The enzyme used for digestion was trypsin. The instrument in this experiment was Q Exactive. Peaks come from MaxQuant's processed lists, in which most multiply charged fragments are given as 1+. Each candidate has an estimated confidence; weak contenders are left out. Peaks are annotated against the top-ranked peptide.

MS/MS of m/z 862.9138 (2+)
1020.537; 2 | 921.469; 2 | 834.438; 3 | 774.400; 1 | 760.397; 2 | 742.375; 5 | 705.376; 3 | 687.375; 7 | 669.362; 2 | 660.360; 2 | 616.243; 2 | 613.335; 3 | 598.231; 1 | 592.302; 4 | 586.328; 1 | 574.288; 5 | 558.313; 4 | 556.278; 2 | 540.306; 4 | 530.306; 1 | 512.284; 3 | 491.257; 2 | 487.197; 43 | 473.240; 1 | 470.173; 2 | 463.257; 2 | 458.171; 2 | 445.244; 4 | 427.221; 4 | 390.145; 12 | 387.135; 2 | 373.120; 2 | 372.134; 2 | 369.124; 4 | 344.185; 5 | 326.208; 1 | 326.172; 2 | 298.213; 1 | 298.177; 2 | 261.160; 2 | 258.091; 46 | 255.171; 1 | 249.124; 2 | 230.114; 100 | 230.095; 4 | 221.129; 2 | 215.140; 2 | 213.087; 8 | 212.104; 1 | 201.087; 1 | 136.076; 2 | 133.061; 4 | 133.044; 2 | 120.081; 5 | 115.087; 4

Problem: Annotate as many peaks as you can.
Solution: 120.081 is Imm-F; 133.044 is Imm-C(cam); 133.061 is y1; 201.087 is internal AE; 212.104 is y2-H2O; 213.087 is y2-NH3; 215.140 is internal TL; 221.129 is a2; 230.095 is internal PC[Carbamidomethyl]-CO; 230.114 is y2; 249.124 is b2; 258.091 is internal PC[Carbamidomethyl]; 261.160 is internal LF; 326.172 is internal LTE-H2O; 344.185 is internal LTE; 369.124 is internal EPC[Carbamidomethyl]-H2O; 372.134 is y3-H2O; 373.120 is y3-NH3; 387.135 is internal EPC[Carbamidomethyl]; 390.145 is y3; 445.244 is b4-H2O; 458.171 is internal AEPC[Carbamidomethyl]; 463.257 is b4; 470.173 is y4-NH3; 487.197 is y4; 574.288 is b5-H2O; 592.302 is b5; 598.231 is y5-H2O; 616.243 is y5; 687.375 is b6-H2O; 705.376 is b6; 834.438 is b7-H2O; 921.469 is b8-H2O; 1020.537 is b9-H2O

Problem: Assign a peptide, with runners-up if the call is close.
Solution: FTLTELFSVAEPC[Carbamidomethyl]PN
Probability correct: 99%

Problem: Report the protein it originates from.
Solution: Metacaspase (Tb11.02.0730, Q386I9), residues 342 to 356.